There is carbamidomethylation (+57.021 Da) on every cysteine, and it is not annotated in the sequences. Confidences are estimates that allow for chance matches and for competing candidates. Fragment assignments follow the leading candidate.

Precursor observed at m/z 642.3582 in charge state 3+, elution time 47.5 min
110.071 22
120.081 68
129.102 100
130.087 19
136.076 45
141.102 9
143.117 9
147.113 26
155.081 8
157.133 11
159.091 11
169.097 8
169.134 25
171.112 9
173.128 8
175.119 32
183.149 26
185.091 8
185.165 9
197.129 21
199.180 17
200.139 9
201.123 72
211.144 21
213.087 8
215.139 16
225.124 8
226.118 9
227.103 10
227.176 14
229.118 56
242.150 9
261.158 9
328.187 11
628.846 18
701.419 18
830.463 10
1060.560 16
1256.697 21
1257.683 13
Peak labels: y1-H2O+ (129.10) | y1-NH3+ (130.09) | y1+ (147.11) | a2+ (201.12) | b2+ (229.12) | b3+ (328.19) | y11++ (628.85) | y6+ (701.42) | y7+ (830.46) | y9+ (1060.56) | y11+ (1256.70)
Sequences that fit: {"DLVEVLPVTEEGLREVK": 0.90}
Modified residues: none
Molecular formula: C85H145N21O29
Error: +0.6 ppm
Measured neutral mass: 1924.053 Da
Order taken from the database: D1-L2, E4-L6, P7-V8, T9-E10, G12-V16

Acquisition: Sample conditions: run type: standard. Ions fragmented via HCD. Material: synthetic peptides.